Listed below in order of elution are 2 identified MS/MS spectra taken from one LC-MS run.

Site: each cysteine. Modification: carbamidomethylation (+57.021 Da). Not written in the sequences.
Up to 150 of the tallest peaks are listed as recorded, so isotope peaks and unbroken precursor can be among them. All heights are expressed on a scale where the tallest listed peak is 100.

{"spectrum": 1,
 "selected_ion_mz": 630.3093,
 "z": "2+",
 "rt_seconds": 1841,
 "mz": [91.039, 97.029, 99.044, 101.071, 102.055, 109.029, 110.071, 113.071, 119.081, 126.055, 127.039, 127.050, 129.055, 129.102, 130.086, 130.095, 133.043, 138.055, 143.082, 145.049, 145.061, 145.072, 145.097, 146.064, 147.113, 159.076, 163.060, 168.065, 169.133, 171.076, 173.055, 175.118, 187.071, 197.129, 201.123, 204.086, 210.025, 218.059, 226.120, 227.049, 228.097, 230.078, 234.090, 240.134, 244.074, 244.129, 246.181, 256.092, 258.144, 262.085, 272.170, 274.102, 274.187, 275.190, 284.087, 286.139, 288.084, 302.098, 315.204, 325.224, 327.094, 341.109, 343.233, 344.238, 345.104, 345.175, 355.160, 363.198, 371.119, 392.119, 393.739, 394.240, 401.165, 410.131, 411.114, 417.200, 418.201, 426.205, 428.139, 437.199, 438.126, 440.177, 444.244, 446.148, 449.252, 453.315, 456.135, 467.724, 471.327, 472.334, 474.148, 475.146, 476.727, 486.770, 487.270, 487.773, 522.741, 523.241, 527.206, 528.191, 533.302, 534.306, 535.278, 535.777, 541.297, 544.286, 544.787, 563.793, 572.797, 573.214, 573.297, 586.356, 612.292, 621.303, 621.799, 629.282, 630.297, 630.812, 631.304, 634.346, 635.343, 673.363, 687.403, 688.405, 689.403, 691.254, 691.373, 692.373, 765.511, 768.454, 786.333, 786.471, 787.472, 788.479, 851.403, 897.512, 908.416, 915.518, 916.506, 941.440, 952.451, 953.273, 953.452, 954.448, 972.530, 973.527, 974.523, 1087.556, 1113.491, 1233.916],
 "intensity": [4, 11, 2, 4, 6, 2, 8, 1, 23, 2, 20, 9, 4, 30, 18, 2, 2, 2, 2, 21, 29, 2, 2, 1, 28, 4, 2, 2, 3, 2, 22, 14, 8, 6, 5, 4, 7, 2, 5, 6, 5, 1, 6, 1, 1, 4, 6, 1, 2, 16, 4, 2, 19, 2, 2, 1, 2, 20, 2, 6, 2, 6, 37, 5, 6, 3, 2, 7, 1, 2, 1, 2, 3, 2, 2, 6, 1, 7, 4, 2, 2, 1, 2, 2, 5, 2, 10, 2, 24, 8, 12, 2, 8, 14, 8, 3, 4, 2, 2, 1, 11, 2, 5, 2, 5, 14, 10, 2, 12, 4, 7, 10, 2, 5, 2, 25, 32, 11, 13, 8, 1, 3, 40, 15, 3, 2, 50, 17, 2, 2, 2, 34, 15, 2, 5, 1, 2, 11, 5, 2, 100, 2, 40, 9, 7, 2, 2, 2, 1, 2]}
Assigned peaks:
| m/z | ion |
|---|---|
| 102.055 | immonium E |
| 129.102 | y1-H2O |
| 130.086 | y1-NH3 |
| 145.061 | a2 |
| 146.064 | a2 isotope |
| 147.113 | y1 |
| 173.055 | b2 |
| 230.078 | internal GN[Deamidated]G |
| 246.181 | y2 |
| 284.087 | internal N[Deamidated]GE-H2O |
| 286.139 | internal GEV |
| 288.084 | b3 |
| 302.098 | internal N[Deamidated]GE |
| 325.224 | y3-H2O |
| 327.094 | b4-H2O |
| 343.233 | y3 |
| 344.238 | y3 isotope |
| 345.104 | b4 |
| 345.175 | internal TDK |
| 393.739 | y7^2 |
| 401.165 | internal N[Deamidated]GEV |
| 444.244 | internal VTDK |
| 446.148 | a5 |
| 449.252 | y8-H2O^2 |
| 453.315 | y4-H2O |
| 456.135 | b5-H2O |
| 471.327 | y4 |
| 472.334 | y4 isotope |
| 474.148 | b5 |
| 486.770 | y9^2 |
| 487.270 | y9^2 isotope |
| 487.773 | y9^2 2nd isotope |
| 535.278 | y10-H2O^2 |
| 535.777 | y10-H2O^2 isotope |
| 544.286 | y10^2 |
| 544.787 | y10^2 isotope |
| 563.793 | y11-H2O^2 |
| 572.797 | y11^2 |
| 573.214 | b6 |
| 573.297 | y11^2 isotope |
| 586.356 | y5 |
| 621.303 | precursor-H2O^2 |
| 621.799 | precursor-H2O^2 isotope |
| 687.403 | y6 |
| 688.405 | y6 isotope |
| 689.403 | y6 2nd isotope |
| 768.454 | y7-H2O |
| 786.471 | y7 |
| 787.472 | y7 isotope |
| 788.479 | y7 2nd isotope |
| 915.518 | y8 |
| 972.530 | y9 |
| 973.527 | y9 isotope |
| 974.523 | y9 2nd isotope |
| 1087.556 | y10 |
Peptide: DGN[Deamidated]GEVTDKPVK
Estimated confidence: 0.99
Not ruled out: none found
Molecular formula: C52H86N14O22 | Calculated monoisotopic mass: 1258.6041 Da | Matched intensity: 44% | Bonds covered: 11 of 11

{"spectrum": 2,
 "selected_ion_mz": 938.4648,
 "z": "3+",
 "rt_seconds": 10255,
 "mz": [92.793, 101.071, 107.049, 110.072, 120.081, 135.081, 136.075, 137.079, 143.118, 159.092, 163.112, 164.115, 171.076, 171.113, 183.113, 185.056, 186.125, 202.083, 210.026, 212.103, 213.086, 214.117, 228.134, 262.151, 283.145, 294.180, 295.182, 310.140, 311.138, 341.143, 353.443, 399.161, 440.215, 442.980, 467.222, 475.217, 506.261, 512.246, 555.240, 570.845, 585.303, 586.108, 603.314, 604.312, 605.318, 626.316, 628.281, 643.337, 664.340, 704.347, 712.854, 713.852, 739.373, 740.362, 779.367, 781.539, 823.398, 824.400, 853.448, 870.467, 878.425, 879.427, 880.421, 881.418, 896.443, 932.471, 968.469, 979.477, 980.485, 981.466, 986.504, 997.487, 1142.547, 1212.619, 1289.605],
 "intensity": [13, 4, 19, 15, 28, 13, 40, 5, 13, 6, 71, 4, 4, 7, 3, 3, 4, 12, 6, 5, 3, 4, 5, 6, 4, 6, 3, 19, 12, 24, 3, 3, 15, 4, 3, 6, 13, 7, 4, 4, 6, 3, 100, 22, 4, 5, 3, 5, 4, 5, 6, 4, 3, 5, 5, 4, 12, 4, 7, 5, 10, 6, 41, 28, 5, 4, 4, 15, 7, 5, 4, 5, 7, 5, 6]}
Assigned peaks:
| m/z | ion |
|---|---|
| 120.081 | immonium F |
| 136.075 | immonium Y |
| 137.079 | immonium Y isotope |
| 185.056 | b2-NH3 |
| 186.125 | internal NV-CO |
| 202.083 | b2 |
| 213.086 | internal DP |
| 214.117 | internal NV |
| 228.134 | internal LN |
| 283.145 | internal FY-CO |
| 294.180 | y2 |
| 310.140 | internal PPD |
| 311.138 | internal FY |
| 341.143 | internal PEN |
| 399.161 | b4-H2O |
| 440.215 | internal NLDP |
| 506.261 | y4 |
| 512.246 | b5-H2O |
| 585.303 | y5-H2O |
| 603.314 | y5 |
| 604.312 | y5 isotope |
| 605.318 | y5 2nd isotope |
| 626.316 | b6-NH3 |
| 643.337 | b6 |
| 739.373 | b7-H2O |
| 740.362 | b7-NH3 |
| 823.398 | y7 |
| 824.400 | y7 isotope |
| 853.448 | b8-NH3 |
| 870.467 | b8 |
| 880.421 | y8 |
| 881.418 | y8 isotope |
| 968.469 | b9-NH3 |
| 979.477 | y9 |
| 980.485 | y9 isotope |
| 1142.547 | y10 |
| 1289.605 | y11 |
Peptide: NSNTLLNLDPENVVFYVGGYPPDFK picked at isotope +1
Estimated confidence: 0.90
Not ruled out: none found
Molecular formula: C130H190N30O40 | Calculated monoisotopic mass: 2811.3756 Da | Matched intensity: 63% | Bonds covered: 11 of 24

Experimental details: Species: Homo sapiens. The study compares the proteins secreted by human tracheal/bronchial epithelial cells (hBEC) and small airway epithelial cells (hSAEC), with and without RSV infection. It profiles both culture supernatants and isolated exosomes. A workflow set up in telomerase-immortalized cells was then applied to three independently derived primary cultures. Culture supernatants and isolated exosomes from mock- or RSV-infected epithelial cells; quantitative shotgun proteomics on a Q Exactive. The peptides result from digestion with trypsin. For these spectra the fragmentation method was HCD.